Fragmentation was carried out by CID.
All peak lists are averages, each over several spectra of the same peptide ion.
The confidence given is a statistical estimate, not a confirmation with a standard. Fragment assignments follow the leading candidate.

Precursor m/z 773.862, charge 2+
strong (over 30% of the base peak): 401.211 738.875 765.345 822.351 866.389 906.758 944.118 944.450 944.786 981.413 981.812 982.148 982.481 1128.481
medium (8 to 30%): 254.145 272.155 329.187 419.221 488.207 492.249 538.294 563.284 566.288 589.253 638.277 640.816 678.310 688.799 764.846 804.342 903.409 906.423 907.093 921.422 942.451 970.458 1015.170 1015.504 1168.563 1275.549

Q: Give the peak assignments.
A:
- 254.145: b(3)-H2O
- 272.155: b(3)
- 329.187: y(3)
- 401.211: b(4)-H2O
- 419.221: b(4)
- 492.249: y(4)
- 538.294: a(5)
- 563.284: y(5)
- 566.288: b(5)
- 638.277: y(11)²⁺
- 678.310: y(6)
- 688.799: y(12)²⁺
- 764.846: parent-H2O²⁺
- 765.345: y(7)
- 866.389: y(8)
- 981.413: y(9)
- 1128.481: y(10)

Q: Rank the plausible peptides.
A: GITFFDTSDAYGPR [99%]

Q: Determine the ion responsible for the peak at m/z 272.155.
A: m/z 272.155: b(3), the first 3 residues (GIT), charge 1+.

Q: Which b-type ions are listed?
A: b3, b4 and b5.

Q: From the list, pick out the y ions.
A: y3, y4, y5, y6, y7, y8, y9, y10, y11 and y12.